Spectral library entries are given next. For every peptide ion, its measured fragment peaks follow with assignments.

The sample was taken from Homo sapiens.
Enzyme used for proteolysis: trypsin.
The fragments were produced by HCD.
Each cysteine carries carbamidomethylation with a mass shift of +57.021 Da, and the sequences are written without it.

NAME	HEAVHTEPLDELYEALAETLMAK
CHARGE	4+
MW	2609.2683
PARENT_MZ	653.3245
Ion m/z	rel_int	Ion
110.072	100	Imm-H
119.049	75
129.102	81	y1-18
130.086	64	y1-17
136.076	821	Imm-Y
147.044	39
147.113	93	y1
157.134	101	int(AL-28)
173.092	40	int(EA-28)
183.149	49
185.129	70	int(AL)
200.140	36	y2-18
201.087	79	int(EA)
218.150	184	y2
245.077	47	int(DE)
265.118	80	int(YE-28)
267.109	84	b2
276.086	69
284.124	71
293.113	302	int(YE)
326.171	205	int(PLD)
349.190	234	y3
358.161	59	int(LDE)
364.150	92	int(YEA)
397.207	37
402.685	72	b7^2+
415.215	36	int(LAET)
437.212	102	b4
451.212	61	b8^2+
455.213	166	int(EPLD)
462.274	134	y4
507.753	59	b9^2+
546.263	49
556.261	85	b5-18
563.322	204	y5
565.266	382	b10^2+
568.299	80	int(PLDEL)
574.272	82	b5
615.791	90
620.782	83	b11-18^2+
629.788	999	b11^2+
672.333	124
674.353	66	y6-18
675.323	52	b6
677.324	111	b12-18^2+
686.330	601	b12^2+
692.364	331	y6
745.390	38	y7-18
759.361	40
763.401	559	y7
767.862	139	b13^2+
768.364	150	b13^2+ 13C
786.351	80	b7-18
804.363	300	b7
823.379	37	b14-18^2+
832.383	170	b14^2+
867.901	122	b15^2+
876.485	184	y8
947.523	126	y9
992.466	44
1014.502	41	b9
1076.562	46	y10
1258.575	62	b11
1371.649	44	b12
Confidence in the match: very high

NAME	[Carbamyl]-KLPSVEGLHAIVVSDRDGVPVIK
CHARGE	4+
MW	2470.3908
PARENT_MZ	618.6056
Ion m/z	rel_int	Ion
129.102	999	y1-18
130.086	268	y1-17
147.112	345	y1
155.081	283
157.097	119	int(GV)
167.081	69	int(PS-18)
172.108	107	b1
185.091	180	int(PS)
197.128	94	int(VP)
197.164	271
209.102	72	int(HA)
224.175	200
240.170	336
242.186	154	y2-18
250.153	66
257.196	120	a2
260.196	369	y2
266.149	102
267.181	209	b2-18
268.165	244	b2-17
285.191	256	b2
360.685	82
396.205	71
413.201	81	int(PSVE)
456.316	253	y4
494.265	131	b9-17^2+
529.781	66	b10-17^2+
535.640	122	y15^3+
555.312	66
642.368	121	y12^2+
667.021	119
668.376	94	y19^3+
673.360	83
697.390	134	b6
698.908	120	y13^2+
720.360	71
729.740	225	y21^3+
734.428	161	y14^2+
791.400	78
802.960	126	y15^2+
816.916	87
817.927	89
850.462	81	b8-17
852.451	93
866.451	369
888.009	167	y17^2+
914.977	108
915.984	118
941.502	73
950.512	98
952.530	122	y18^2+
964.513	214
1000.026	97	b19-17^2+
1002.062	71	y19^2+
1012.537	85
1021.055	66
1024.529	68
1045.578	80	y20^2+
1085.595	66	y10
1137.620	66
1208.658	71
1283.728	111	y12
1396.808	87	y13
1467.849	65	y14
Confidence in the match: very high

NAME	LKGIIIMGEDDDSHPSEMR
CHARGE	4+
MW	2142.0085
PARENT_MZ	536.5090
Ion m/z	rel_int	Ion
102.055	48	Imm-E
104.053	467	Imm-M
110.071	232	Imm-H
120.081	94
129.102	173
136.075	25
137.116	65
141.065	75
155.127	27
159.076	98	int(GE-28)
171.113	25	int(GI)
175.118	90	y1
187.070	98	int(GE)
189.069	28	int(MG)
199.180	24
200.139	95
217.136	61
225.098	65	int(SH)
242.186	64	b2
249.193	54
251.150	53
284.196	121	int(GII)
299.060	69
306.158	261	y2
326.114	63
327.202	105
378.674	91	y6^2+
384.296	59	a4
397.280	91	int(GIII)
412.291	193	b4
422.195	84	y7^2+
440.286	138
479.706	91	y8^2+
497.383	97	a5
502.778	60
522.230	80	y4
525.375	489	b5
542.182	27
548.791	61
553.369	49
594.730	326	y10^2+
610.465	89	a6
619.284	999	y5
626.837	58
638.458	342	b6
650.243	61	y11-18^2+
656.413	76
659.255	96	y11^2+
670.247	24
678.760	50	y12-18^2+
679.257	77	y12-17^2+
687.763	802	y12^2+
728.241	108
738.226	50
753.282	231	y13^2+
756.219	85
756.357	138
757.234	25
825.350	47
843.378	96	y7
859.285	41
887.280	49
1069.361	43
1188.439	49
Confidence in the match: very high

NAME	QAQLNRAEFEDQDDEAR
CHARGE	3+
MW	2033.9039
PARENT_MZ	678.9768
Ion m/z	rel_int	Ion
120.081	726	Imm-F
154.098	328
155.082	444
169.097	212
171.113	405
172.108	317	a2
175.119	452	y1
182.093	404	b2-18
183.077	205	b2-17
199.108	590
200.103	336	b2
237.087	141
240.135	405
246.156	700	y2
252.134	231
260.107	339
270.145	858
272.172	441
277.118	149
311.135	874	b3-17
311.172	302
313.187	158	int(AQL)
323.172	188
328.165	209	b3
341.183	761
359.206	588
375.199	541	y3
384.227	163
394.210	332
412.220	388
430.242	356
464.232	152
465.247	300
474.237	292
483.258	245
490.226	520	y4
573.309	205
605.253	577	y5
657.367	256
660.356	197
716.286	324	y6-17
733.312	611	y6
740.409	212
765.405	148	b7-17
804.404	354
811.445	395
848.339	766	y7
866.454	143
875.443	852
882.483	467
894.445	765	b8-17
918.414	195	y15^2+
946.479	999
953.518	513
959.373	159	y8-18
977.380	403	y8
1017.517	899
1024.557	312
1041.514	248	b9-17
1088.558	505
1089.575	217
1095.593	230
1124.454	281	y9
1159.595	412
Confidence in the match: very high